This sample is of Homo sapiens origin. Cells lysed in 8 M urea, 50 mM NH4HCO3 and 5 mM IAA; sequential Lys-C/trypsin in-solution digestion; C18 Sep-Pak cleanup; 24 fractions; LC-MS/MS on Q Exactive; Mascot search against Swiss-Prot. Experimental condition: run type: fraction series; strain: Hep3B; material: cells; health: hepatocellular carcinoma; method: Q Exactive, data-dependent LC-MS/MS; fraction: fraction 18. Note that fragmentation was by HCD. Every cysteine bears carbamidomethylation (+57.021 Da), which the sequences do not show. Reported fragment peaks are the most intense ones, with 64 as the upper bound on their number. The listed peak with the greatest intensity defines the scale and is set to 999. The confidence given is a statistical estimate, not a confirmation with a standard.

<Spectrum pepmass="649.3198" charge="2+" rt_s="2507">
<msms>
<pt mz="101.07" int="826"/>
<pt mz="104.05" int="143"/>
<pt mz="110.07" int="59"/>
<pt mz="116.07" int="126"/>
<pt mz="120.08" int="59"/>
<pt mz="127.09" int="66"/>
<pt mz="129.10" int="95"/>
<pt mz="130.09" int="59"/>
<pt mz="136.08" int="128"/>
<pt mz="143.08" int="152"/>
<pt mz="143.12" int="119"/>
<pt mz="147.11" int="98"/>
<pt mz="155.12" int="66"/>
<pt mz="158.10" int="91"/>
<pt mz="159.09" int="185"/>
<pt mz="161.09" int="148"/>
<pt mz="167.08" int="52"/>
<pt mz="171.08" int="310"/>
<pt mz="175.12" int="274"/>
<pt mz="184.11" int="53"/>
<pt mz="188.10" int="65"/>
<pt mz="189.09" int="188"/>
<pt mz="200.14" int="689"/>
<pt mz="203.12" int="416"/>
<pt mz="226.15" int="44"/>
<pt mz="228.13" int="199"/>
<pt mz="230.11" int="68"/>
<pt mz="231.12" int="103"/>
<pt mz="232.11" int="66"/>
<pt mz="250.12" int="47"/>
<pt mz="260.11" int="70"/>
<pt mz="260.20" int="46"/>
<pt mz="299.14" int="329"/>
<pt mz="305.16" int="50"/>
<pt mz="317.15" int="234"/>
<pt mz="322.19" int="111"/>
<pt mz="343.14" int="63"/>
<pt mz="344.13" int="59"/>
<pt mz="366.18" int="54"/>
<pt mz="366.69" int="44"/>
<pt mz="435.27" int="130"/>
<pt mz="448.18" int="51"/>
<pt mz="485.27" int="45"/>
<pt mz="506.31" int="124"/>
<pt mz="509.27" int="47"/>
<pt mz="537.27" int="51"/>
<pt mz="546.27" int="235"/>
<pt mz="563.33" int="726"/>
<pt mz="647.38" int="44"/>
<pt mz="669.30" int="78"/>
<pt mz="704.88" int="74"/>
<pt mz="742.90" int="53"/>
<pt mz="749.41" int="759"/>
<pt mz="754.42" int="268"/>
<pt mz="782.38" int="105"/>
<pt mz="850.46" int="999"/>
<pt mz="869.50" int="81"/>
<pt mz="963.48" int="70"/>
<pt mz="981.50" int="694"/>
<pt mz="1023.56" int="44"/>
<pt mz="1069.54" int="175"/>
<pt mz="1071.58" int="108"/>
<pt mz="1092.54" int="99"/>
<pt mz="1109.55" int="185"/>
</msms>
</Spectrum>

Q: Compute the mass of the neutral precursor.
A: The m/z less the proton mass (1.00728), all multiplied by 2, is 1296.625 Da.

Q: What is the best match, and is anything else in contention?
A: STQMTWGALFR
Certainty: 99%

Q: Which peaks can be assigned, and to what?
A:
immonium Q 101.07
immonium M 104.05
immonium F 120.08
immonium W 159.09
a2 161.09
b2-H2O 171.08
y1 175.12
b2 189.09
int TQ 230.11
int QM-CO 232.11
int QM 260.11
b3-H2O 299.14
y2-NH3 305.16
b3 317.15
y2 322.19
y6-NH3++ 366.69
y3 435.27
b4 448.18
y4 506.31
y9-H2O++ 546.27
y5 563.33
y6 749.41
y7 850.46
y8-H2O 963.48
y8 981.50
y9-NH3 1092.54
y9 1109.55

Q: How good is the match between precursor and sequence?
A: m/z calculated: 649.3215. Resulting error: -2.7 ppm.

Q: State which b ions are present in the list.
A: b2, b3 and b4.